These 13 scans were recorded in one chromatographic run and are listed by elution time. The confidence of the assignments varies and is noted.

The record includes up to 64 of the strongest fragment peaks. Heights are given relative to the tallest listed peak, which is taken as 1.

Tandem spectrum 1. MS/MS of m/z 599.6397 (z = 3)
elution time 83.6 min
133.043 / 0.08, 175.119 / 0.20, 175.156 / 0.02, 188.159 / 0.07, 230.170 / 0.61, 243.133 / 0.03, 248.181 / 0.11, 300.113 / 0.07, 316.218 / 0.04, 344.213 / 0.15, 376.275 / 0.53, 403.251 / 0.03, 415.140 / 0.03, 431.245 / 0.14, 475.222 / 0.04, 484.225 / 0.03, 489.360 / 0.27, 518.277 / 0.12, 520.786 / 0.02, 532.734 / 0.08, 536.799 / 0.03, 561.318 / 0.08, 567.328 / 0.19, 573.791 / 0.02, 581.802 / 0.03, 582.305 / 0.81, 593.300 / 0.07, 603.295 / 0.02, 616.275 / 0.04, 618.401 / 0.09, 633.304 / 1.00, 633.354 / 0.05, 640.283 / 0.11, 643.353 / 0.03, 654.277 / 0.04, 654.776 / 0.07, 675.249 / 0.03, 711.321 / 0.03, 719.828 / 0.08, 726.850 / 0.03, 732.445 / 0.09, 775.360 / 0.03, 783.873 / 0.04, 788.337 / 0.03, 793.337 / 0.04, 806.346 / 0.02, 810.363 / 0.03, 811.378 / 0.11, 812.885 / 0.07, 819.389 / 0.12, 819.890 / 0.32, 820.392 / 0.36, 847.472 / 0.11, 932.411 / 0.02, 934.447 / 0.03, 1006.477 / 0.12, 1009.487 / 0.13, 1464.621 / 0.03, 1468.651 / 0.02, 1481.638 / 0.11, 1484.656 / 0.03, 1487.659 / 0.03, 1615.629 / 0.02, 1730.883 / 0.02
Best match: (tmt)-NSSDC(cam)RDNEIK(tmt) at M+1 - firm
Identified fragments: 133.043 = immonium C(cam), 230.170 = tag ion, 243.133 = internal EI, 316.218 = a1, 344.213 = b1, 376.275 = y1, 403.251 = a2, 431.245 = b2, 475.222 = b6²⁺, 489.360 = y2, 518.277 = b3, 532.734 = b7²⁺, 573.791 = y7-NH3²⁺, 582.305 = y7²⁺, 593.300 = precursor-H2O³⁺, 616.275 = b4-NH3, 618.401 = y3, 633.304 = b4, 654.277 = b9²⁺, 654.776 = b9²⁺ isotope, 726.850 = y10²⁺, 732.445 = y4, 793.337 = b5, 847.472 = y5, 932.411 = b6-NH3

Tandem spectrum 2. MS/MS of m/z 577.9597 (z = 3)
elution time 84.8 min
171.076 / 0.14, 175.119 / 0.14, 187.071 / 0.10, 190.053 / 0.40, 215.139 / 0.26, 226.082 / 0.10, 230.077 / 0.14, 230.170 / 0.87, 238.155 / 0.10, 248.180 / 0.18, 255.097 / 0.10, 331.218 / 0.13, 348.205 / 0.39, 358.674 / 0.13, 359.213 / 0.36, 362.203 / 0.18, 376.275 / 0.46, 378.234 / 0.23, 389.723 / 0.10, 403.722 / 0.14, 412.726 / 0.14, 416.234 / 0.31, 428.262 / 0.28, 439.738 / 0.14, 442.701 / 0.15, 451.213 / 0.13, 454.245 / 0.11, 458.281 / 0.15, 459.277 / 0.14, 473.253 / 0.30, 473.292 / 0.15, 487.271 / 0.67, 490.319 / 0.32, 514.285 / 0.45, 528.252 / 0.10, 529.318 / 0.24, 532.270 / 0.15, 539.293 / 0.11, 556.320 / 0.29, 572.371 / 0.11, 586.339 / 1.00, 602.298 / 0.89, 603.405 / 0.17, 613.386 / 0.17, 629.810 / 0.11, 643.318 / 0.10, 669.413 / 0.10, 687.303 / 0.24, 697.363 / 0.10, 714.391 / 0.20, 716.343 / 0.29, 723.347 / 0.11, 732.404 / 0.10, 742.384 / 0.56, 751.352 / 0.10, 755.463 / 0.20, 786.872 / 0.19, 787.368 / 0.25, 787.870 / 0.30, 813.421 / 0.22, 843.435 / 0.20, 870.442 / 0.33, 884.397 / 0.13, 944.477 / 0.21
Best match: (tmt)-QDYSEEC(cam)GRK(tmt) at M+2 - tentative
Identified fragments: 230.170 = tag ion, 376.275 = y1, 439.738 = y5²⁺, 473.253 = b2, 572.371 = y3-NH3, 723.347 = b4, 732.404 = y4-NH3

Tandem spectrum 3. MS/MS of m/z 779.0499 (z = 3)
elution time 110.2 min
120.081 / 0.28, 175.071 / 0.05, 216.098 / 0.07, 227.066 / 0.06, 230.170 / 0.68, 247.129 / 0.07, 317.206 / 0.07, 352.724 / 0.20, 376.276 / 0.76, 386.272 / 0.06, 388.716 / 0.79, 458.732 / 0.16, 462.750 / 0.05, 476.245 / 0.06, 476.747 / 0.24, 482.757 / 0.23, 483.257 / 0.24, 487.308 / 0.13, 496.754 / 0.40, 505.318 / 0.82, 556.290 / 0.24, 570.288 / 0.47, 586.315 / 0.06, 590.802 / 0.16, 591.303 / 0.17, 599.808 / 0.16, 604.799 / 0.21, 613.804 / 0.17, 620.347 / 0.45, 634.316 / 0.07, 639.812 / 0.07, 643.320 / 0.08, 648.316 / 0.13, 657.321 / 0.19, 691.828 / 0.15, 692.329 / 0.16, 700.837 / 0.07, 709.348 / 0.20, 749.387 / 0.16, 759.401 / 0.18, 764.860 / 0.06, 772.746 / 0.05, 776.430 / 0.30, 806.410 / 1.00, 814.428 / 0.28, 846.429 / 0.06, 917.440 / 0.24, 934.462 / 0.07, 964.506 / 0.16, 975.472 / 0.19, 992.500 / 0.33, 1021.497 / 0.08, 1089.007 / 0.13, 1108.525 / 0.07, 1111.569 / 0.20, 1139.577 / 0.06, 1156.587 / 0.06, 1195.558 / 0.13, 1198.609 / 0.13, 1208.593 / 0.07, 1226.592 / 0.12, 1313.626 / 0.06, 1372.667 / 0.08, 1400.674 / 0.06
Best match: (tmt)-RFQDSEFSSSQGEDEK(tmt) at M+1 - firm
Identified fragments: 120.081 = immonium F, 175.071 = internal SS, 216.098 = internal SQ, 230.170 = tag ion, 376.276 = y1, 386.272 = b1, 388.716 = b4²⁺, 458.732 = y6-H2O²⁺, 487.308 = y2-H2O, 496.754 = b6²⁺, 505.318 = y2, 570.288 = b7²⁺, 604.799 = b8-H2O²⁺, 613.804 = b8²⁺, 620.347 = y3, 648.316 = b9-H2O²⁺, 657.321 = b9²⁺, 691.828 = b10-H2O²⁺, 692.329 = b10-NH3²⁺, 700.837 = b10²⁺, 749.387 = y4, 759.401 = b4-NH3, 764.860 = b11²⁺, 776.430 = b4, 806.410 = y5, 846.429 = b5-NH3, 917.440 = y6-NH3, 934.462 = y6, 964.506 = a6, 975.472 = b6-NH3, 992.500 = b6, 1021.497 = y7, 1108.525 = y8, 1111.569 = a7, 1139.577 = b7, 1195.558 = y9, 1198.609 = a8, 1208.593 = b8-H2O, 1226.592 = b8, 1313.626 = b9, 1372.667 = a10, 1400.674 = b10

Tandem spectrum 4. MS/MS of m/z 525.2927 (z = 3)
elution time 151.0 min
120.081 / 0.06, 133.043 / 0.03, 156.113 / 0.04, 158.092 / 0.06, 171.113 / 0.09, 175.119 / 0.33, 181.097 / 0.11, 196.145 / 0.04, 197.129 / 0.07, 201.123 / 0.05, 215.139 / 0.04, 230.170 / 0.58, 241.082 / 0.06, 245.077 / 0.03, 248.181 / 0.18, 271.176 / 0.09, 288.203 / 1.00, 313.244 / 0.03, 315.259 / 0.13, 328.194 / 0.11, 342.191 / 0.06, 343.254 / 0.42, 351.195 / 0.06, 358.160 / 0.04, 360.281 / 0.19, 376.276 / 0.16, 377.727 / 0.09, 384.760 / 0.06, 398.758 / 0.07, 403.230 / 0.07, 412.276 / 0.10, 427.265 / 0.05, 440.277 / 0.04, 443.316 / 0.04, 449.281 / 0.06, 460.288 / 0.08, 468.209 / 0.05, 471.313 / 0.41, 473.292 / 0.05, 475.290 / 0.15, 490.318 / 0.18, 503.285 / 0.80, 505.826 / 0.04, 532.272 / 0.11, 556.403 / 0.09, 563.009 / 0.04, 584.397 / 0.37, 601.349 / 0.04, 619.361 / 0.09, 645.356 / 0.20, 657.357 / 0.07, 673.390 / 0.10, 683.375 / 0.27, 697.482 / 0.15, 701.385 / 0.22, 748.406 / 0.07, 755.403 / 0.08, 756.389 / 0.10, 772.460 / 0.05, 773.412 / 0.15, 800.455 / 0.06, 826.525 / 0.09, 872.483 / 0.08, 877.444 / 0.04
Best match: (tmt)-LC(cam)PTVQLEDIR at M+1 - firm
Identified fragments: 133.043 = immonium C(cam), 158.092 = y1-NH3, 175.119 = y1, 201.123 = internal TV, 230.170 = tag ion, 245.077 = internal ED, 271.176 = y2-NH3, 288.203 = y2, 315.259 = a1, 343.254 = b1, 358.160 = internal LED, 403.230 = y3, 475.290 = a2, 503.285 = b2, 532.272 = y4, 645.356 = y5, 673.390 = a4, 683.375 = b4-H2O, 701.385 = b4, 755.403 = y6-H2O, 756.389 = y6-NH3, 772.460 = a5, 773.412 = y6, 800.455 = b5, 872.483 = y7

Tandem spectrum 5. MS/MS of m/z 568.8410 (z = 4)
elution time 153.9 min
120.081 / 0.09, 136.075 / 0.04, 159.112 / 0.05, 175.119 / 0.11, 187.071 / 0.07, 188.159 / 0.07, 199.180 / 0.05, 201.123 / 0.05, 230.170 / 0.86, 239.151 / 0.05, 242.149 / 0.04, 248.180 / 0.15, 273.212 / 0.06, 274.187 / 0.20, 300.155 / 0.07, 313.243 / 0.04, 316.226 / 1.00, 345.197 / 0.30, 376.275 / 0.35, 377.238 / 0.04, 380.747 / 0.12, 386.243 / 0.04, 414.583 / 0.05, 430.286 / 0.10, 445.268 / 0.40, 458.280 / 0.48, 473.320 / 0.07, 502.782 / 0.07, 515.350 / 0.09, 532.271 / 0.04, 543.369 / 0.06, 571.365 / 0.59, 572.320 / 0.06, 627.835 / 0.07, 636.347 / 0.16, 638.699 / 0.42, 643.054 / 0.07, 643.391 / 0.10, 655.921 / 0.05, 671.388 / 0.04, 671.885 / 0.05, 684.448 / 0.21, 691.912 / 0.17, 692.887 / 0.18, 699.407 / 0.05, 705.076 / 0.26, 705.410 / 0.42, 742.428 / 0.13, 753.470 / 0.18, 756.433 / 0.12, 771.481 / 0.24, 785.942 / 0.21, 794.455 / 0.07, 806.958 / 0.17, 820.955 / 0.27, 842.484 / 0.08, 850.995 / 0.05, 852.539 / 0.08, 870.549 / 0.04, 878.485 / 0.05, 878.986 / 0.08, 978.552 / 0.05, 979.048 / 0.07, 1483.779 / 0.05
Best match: (tmt)-DLILSVLQRDEEVRK(tmt) at M+1 - firm
Identified fragments: 201.123 = internal LS, 230.170 = tag ion, 242.149 = internal LQ, 316.226 = y3²⁺, 345.197 = b1, 376.275 = y1, 380.747 = y4²⁺, 430.286 = a2, 445.268 = y5²⁺, 458.280 = b2, 502.782 = y6²⁺, 515.350 = y2-NH3, 543.369 = a3, 571.365 = b3, 572.320 = y7-NH3²⁺, 636.347 = y8-NH3²⁺, 643.054 = y14³⁺, 643.391 = y14³⁺ isotope, 684.448 = b4, 691.912 = b10²⁺, 692.887 = y9-NH3²⁺, 742.428 = y10-NH3²⁺, 753.470 = b5-H2O, 756.433 = b11²⁺, 771.481 = b5, 785.942 = y11-NH3²⁺, 794.455 = y11²⁺, 820.955 = b12²⁺, 842.484 = y12-NH3²⁺, 850.995 = y12²⁺, 852.539 = b6-H2O, 870.549 = b6

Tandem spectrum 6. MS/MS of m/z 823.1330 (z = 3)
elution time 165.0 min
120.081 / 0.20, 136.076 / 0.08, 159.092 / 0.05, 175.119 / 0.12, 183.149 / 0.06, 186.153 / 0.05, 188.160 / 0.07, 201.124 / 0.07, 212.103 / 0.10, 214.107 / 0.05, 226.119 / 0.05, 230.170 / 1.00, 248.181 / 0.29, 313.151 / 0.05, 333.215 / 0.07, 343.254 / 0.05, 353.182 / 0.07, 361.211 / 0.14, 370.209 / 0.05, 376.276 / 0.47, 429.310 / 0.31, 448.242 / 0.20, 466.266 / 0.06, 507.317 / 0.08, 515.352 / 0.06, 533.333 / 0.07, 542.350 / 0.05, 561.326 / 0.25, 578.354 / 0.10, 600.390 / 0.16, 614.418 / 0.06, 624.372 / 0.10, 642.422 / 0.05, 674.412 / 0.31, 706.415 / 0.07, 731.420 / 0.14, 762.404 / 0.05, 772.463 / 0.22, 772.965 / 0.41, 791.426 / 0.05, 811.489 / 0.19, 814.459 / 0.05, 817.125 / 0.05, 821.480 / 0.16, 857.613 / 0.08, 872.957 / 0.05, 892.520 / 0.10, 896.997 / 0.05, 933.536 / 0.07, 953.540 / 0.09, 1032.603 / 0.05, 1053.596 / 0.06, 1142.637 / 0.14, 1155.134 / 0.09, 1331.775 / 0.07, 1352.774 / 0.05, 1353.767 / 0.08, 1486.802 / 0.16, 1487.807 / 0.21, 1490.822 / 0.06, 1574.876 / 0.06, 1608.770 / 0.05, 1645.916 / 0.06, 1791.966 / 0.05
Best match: (tmt)-MSLIFANQTEEDILVRK(tmt) at M+2 - good; or (tmt)-MSLIFAN(deam)QTEEDILVRK(tmt) at M+1 - speculative
Identified fragments for the leading candidate: 120.081 = immonium F, 230.170 = tag ion, 333.215 = a1, 361.211 = b1, 376.276 = y1, 429.310 = y5²⁺, 448.242 = b2, 515.352 = y2-NH3, 533.333 = a3, 561.326 = b3, 614.418 = y3-NH3, 674.412 = b4, 821.480 = b5, 857.613 = y5, 892.520 = b6, 1331.775 = y9, 1608.770 = b12, 1791.966 = y13

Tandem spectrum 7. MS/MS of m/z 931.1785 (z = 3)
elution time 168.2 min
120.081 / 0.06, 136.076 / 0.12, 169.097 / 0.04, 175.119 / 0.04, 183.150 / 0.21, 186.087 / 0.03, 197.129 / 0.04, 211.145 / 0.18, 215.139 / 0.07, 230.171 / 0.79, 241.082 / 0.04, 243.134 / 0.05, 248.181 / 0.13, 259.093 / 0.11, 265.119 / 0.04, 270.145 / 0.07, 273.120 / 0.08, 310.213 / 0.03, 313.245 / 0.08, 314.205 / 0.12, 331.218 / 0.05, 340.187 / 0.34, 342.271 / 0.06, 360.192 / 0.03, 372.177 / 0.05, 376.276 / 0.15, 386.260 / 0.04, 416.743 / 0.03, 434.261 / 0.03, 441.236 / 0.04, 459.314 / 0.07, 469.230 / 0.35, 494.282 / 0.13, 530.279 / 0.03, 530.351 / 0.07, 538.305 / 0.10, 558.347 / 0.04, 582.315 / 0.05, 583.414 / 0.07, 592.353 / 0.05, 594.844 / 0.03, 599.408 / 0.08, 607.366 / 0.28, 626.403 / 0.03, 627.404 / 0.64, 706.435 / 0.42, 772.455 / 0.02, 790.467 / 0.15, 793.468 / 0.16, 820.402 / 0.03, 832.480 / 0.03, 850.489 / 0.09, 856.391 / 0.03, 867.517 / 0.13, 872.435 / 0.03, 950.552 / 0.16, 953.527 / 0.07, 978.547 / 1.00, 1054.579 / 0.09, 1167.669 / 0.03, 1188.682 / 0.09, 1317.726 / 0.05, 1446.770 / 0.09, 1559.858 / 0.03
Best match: (tmt)-TYLVSGQPLEEIITYYPAM(ox)K(tmt) at M+1 - good; or (tmt)-TYLVSGQPLEEIITYYP(ox)AMK(tmt) at M+1 - speculative
Identified fragments for the leading candidate: 136.076 = immonium Y, 230.171 = tag ion, 273.120 = internal SGQ, 331.218 = b1, 340.187 = internal PLE, 372.177 = internal LEE, 376.276 = y1, 459.314 = y2-CH4SO, 469.230 = internal PLEE, 494.282 = b2, 530.351 = y3-CH4SO, 582.315 = internal PLEEI, 607.366 = b3, 627.404 = y4-CH4SO, 706.435 = b4, 790.467 = y5-CH4SO, 793.468 = b5, 832.480 = b6-H2O, 850.489 = b6, 950.552 = a7, 953.527 = y6-CH4SO, 978.547 = b7, 1054.579 = y7-CH4SO, 1167.669 = y8-CH4SO, 1188.682 = b9, 1317.726 = b10, 1446.770 = b11, 1559.858 = b12

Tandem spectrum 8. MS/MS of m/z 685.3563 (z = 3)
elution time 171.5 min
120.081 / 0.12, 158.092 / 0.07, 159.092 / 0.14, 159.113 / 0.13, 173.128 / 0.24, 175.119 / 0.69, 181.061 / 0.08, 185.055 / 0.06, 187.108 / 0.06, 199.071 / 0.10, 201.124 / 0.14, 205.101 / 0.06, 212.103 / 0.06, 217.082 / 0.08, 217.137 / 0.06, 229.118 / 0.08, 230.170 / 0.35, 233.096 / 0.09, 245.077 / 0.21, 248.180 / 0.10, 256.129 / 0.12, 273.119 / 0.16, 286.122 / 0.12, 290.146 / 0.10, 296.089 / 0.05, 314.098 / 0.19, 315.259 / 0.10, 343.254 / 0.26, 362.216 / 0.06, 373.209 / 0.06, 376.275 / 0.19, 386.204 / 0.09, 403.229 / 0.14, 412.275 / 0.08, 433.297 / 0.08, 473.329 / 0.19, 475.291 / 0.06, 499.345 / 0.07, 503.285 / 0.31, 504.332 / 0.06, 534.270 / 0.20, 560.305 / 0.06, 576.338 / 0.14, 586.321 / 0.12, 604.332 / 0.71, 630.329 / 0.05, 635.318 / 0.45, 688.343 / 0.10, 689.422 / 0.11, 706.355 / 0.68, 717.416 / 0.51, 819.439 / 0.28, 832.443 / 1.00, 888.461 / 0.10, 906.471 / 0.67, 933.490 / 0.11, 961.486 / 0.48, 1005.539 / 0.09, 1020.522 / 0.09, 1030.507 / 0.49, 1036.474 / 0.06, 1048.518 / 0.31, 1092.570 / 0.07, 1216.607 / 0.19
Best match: (tmt)-LC(cam)TLDESVSLATMIDR at M+1 - firm
Identified fragments: 158.092 = y1-NH3, 159.113 = internal SV-CO, 173.128 = internal SL-CO, 175.119 = y1, 187.108 = internal SV, 199.071 = internal ES-H2O, 201.124 = internal SL, 205.101 = internal TM-CO, 217.082 = internal ES, 229.118 = internal LD, 230.170 = tag ion, 233.096 = internal TM, 245.077 = internal DE, 273.119 = y2-NH3, 290.146 = y2, 315.259 = a1, 343.254 = b1, 373.209 = internal SLAT, 386.204 = y3-NH3, 403.229 = y3, 475.291 = a2, 503.285 = b2, 534.270 = y4, 576.338 = a3, 586.321 = b3-H2O, 604.332 = b3, 635.318 = y5, 688.343 = y6-H2O, 689.422 = a4, 706.355 = y6, 717.416 = b4, 819.439 = y7, 832.443 = b5, 888.461 = y8-H2O, 906.471 = y8, 933.490 = a6, 961.486 = b6, 1005.539 = y9, 1020.522 = a7, 1030.507 = b7-H2O, 1048.518 = b7, 1092.570 = y10, 1216.607 = b9-H2O

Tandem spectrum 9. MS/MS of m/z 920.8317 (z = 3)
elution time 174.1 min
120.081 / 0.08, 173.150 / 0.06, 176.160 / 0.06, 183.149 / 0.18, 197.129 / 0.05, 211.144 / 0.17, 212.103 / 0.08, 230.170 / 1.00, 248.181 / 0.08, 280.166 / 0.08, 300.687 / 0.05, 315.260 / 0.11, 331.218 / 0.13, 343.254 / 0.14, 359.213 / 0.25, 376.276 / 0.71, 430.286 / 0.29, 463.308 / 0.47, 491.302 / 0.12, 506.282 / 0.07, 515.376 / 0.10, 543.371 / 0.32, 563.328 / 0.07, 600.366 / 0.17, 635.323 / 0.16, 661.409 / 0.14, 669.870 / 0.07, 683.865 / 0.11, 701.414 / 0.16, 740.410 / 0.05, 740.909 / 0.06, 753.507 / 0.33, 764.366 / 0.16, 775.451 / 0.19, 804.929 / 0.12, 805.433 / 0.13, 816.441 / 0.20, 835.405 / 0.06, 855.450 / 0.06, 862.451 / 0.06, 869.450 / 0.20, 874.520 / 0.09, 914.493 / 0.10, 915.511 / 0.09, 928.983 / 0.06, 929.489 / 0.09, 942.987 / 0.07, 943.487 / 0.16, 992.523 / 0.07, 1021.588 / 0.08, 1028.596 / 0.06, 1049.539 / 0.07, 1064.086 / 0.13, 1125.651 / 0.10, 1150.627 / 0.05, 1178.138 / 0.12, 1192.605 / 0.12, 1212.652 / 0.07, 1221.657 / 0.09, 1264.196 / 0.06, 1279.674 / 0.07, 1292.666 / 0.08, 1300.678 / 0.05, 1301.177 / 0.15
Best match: (tmt)-EFEEASSK(tmt)LEEFVNGLDK(tmt) at M+2 - firm
Identified fragments: 120.081 = immonium F, 230.170 = tag ion, 331.218 = a1, 359.213 = b1, 376.276 = y1, 491.302 = y2, 506.282 = b2, 635.323 = b3, 661.409 = y4, 683.865 = b8²⁺, 740.410 = b9²⁺, 740.909 = b9²⁺ isotope, 764.366 = b4, 775.451 = y5, 804.929 = b10²⁺, 805.433 = b10²⁺ isotope, 835.405 = b5, 869.450 = b11²⁺, 874.520 = y6, 914.493 = precursor-NH3³⁺, 942.987 = b12²⁺, 943.487 = b12²⁺ isotope, 992.523 = b13²⁺, 1021.588 = y7, 1049.539 = b14²⁺, 1150.627 = y8, 1279.674 = y9

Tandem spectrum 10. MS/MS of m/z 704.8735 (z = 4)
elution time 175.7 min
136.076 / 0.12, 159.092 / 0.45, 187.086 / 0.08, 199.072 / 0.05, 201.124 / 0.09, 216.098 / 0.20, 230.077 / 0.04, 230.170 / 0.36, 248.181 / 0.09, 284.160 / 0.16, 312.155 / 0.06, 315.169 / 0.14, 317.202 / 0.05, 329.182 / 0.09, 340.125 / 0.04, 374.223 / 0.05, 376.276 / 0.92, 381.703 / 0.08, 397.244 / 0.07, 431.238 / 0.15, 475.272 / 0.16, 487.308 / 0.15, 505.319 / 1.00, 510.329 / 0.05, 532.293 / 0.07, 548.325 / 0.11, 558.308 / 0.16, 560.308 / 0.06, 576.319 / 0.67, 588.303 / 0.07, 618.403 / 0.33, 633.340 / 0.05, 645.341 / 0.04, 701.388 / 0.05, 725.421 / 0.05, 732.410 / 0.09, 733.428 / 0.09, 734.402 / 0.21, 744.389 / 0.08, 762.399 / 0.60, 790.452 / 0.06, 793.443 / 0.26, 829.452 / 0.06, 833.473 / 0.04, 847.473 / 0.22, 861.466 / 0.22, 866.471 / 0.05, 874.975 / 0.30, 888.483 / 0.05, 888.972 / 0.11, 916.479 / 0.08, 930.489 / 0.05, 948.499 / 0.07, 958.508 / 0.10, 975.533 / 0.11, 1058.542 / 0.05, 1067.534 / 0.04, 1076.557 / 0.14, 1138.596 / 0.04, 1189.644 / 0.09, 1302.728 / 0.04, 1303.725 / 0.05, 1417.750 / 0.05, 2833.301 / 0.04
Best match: (tmt)-SGTTWVSQILDM(ox)IYQGGDLEK(tmt) at M+1 - firm
Identified fragments: 136.076 = immonium Y, 159.092 = immonium W, 216.098 = internal SQ, 230.077 = internal GGD, 230.170 = tag ion, 315.169 = internal VSQ, 317.202 = b1, 329.182 = internal SQI, 374.223 = b2, 376.276 = y1, 475.272 = b3, 487.308 = y2-H2O, 505.319 = y2, 548.325 = a4, 558.308 = b4-H2O, 576.319 = b4, 618.403 = y3, 733.428 = y4, 734.402 = a5, 744.389 = b5-H2O, 762.399 = b5, 790.452 = y5, 833.473 = a6, 847.473 = y6, 861.466 = b6, 930.489 = b7-H2O, 948.499 = b7, 958.508 = y7-NH3, 975.533 = y7, 1058.542 = b8-H2O, 1076.557 = b8, 1138.596 = y8, 1189.644 = b9, 1302.728 = b10, 1303.725 = b10 isotope, 1417.750 = b11

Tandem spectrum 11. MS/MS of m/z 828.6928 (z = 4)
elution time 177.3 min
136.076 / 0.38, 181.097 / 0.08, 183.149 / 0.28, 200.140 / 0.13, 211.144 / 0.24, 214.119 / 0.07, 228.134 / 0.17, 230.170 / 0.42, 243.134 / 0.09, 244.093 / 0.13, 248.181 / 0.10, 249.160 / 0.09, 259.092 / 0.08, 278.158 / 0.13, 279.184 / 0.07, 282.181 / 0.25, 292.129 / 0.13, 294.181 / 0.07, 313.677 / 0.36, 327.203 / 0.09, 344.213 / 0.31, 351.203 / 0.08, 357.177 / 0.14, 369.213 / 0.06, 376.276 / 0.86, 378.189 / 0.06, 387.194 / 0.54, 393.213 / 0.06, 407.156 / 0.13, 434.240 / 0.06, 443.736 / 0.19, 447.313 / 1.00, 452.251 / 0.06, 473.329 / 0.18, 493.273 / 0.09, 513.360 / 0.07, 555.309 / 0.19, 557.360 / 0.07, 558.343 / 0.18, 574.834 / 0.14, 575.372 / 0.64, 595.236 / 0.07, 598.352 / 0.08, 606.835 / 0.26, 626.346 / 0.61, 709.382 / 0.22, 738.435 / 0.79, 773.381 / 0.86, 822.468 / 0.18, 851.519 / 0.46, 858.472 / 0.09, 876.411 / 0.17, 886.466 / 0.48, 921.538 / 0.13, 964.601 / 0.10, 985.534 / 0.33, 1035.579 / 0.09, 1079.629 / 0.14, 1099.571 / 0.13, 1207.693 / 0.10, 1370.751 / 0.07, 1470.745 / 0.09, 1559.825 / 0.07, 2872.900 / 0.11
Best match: (tmt)-NPNAM(ox)LVNLEEPLASTYQDILYQAK(tmt) at M+2 - firm
Identified fragments: 136.076 = immonium Y, 183.149 = internal PL-CO, 200.140 = internal NL-CO, 211.144 = internal PL, 214.119 = internal VN, 228.134 = internal NL, 230.170 = tag ion, 243.134 = internal LE, 244.093 = internal QD, 259.092 = internal EE, 282.181 = internal PLA, 292.129 = internal YQ, 327.203 = internal LVN, 344.213 = b1, 357.177 = internal NLE, 369.213 = internal PLAS, 376.276 = y1, 407.156 = internal YQD, 447.313 = y2, 555.309 = b3, 557.360 = y3-H2O, 558.343 = y3-NH3, 575.372 = y3, 598.352 = a4, 626.346 = b4, 709.382 = b5-CH4SO, 738.435 = y4, 773.381 = b5, 822.468 = b6-CH4SO, 851.519 = y5, 858.472 = a6, 886.466 = b6, 921.538 = b7-CH4SO, 964.601 = y6, 985.534 = b7, 1035.579 = b8-CH4SO, 1079.629 = y7, 1099.571 = b8, 1207.693 = y8, 1370.751 = y9, 1470.745 = b11

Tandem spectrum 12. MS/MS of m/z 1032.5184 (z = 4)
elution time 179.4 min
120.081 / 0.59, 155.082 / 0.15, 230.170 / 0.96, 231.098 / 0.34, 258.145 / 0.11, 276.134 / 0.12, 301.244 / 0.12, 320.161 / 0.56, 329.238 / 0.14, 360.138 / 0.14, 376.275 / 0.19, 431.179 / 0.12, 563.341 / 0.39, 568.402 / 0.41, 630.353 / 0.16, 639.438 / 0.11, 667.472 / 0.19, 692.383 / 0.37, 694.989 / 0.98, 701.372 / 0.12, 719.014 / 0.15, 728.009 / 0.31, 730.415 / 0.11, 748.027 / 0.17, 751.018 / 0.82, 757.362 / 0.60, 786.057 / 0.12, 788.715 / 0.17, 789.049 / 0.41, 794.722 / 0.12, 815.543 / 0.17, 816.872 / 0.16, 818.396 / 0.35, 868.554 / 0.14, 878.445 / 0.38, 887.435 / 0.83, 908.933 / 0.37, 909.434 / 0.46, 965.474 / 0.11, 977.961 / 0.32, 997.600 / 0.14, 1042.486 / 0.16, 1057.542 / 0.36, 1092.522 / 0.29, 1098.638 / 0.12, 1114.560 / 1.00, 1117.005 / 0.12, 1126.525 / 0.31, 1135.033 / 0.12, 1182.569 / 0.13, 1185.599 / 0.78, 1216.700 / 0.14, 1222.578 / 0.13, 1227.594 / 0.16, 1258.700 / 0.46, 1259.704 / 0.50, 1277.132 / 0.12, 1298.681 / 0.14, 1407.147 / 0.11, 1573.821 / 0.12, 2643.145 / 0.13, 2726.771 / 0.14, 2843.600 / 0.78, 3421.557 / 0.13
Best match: (tmt)-VYAEADSQESADHLAHEVSLAVFQLAGGIGERPQPGF at M+2 - firm
Identified fragments: 120.081 = immonium F, 155.082 = internal PG, 230.170 = tag ion, 276.134 = internal FQ, 301.244 = a1, 320.161 = y3, 329.238 = b1, 563.341 = b3, 692.383 = b4, 694.989 = b17³⁺, 701.372 = y6, 728.009 = b18³⁺, 794.722 = b20³⁺, 816.872 = b13²⁺, 818.396 = b21³⁺, 878.445 = b6, 887.435 = y8, 908.933 = b15²⁺, 909.434 = b15²⁺ isotope, 965.474 = b7, 1057.542 = y10, 1114.560 = y11, 1126.525 = b19-NH3²⁺, 1135.033 = b19²⁺, 1182.569 = b20-H2O²⁺, 1185.599 = y12, 1222.578 = b9, 1298.681 = y13, 1573.821 = y15

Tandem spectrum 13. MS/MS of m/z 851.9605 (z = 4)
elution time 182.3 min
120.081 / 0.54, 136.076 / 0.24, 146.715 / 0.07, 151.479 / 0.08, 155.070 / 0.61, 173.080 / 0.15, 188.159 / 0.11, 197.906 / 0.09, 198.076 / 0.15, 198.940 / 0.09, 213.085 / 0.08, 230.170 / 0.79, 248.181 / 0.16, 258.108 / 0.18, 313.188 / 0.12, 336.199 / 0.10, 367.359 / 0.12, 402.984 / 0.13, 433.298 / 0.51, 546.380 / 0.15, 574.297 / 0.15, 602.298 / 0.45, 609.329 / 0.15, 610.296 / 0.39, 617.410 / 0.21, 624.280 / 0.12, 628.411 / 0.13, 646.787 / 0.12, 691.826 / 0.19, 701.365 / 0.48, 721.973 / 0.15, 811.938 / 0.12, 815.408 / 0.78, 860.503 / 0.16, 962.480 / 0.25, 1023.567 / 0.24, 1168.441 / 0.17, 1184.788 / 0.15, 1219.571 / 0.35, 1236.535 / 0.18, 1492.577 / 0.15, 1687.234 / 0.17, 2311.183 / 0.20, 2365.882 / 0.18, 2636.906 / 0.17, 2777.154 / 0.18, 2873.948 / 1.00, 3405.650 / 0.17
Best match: (tmt)-DQEVNFQEYVTFLGALALIYNEALK(tmt)G at M+1 - good
Identified fragments: 120.081 = immonium F, 136.076 = immonium Y, 230.170 = tag ion, 313.188 = internal GALA, 433.298 = y2, 546.380 = y3, 574.297 = a3, 602.298 = b3, 701.365 = b4, 815.408 = b5, 860.503 = y6, 962.480 = b6, 1023.567 = y7, 1219.571 = b8

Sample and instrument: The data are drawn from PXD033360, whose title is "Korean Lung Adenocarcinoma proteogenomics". Species: Homo sapiens. Experimental condition: material: lung tissue; clinical group: never-smoker lung adenocarcinoma without EGFR or ALK alteration; extract: tryptic peptides, high-pH reversed-phase fraction, global proteome; fraction: 18. The peptides result from digestion with trypsin. Measured on Q Exactive (HCD).